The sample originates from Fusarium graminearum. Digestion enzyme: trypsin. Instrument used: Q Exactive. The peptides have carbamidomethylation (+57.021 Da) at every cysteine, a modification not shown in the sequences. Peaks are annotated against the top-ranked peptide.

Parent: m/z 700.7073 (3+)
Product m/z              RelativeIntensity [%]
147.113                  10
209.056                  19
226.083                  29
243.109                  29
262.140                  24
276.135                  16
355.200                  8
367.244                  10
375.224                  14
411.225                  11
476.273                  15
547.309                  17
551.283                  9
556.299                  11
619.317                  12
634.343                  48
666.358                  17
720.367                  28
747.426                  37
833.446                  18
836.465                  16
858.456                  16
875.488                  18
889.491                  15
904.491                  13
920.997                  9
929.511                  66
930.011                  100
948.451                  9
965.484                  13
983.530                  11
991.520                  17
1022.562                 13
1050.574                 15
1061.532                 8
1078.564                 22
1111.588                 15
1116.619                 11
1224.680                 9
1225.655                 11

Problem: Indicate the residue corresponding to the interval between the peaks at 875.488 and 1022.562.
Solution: The residue matching the gap of 147.074 is phenylalanine (F), residue mass 147.068.

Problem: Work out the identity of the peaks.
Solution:
m/z 147.11: y1+ +K
m/z 262.14: y2+ +D
m/z 375.22: y3+ +I
m/z 476.27: y4+ +T
m/z 547.31: y5+ +A
m/z 634.34: y6+ +S
m/z 747.43: y7+ +I
m/z 875.49: y8+ +Q
m/z 1022.56: y9+ +F
m/z 929.51: y17++
m/z 243.11: b2+ +NQ
m/z 965.48: b9+
m/z 1078.56: b10+ +L
m/z 858.46: y8-NH3+
m/z 921.00: y17-NH3++
m/z 226.08: b2-NH3+
m/z 948.45: b9-NH3+
m/z 1061.53: b10-NH3+
m/z 1050.57: a10+
m/z 276.14: int(FQ)
m/z 367.24: int(PLR)
m/z 666.36: int(PLRPSD)
m/z 930.01: y17++ iso1

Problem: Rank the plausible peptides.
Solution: NQPLRPSDGLFQISATIDK (very strong)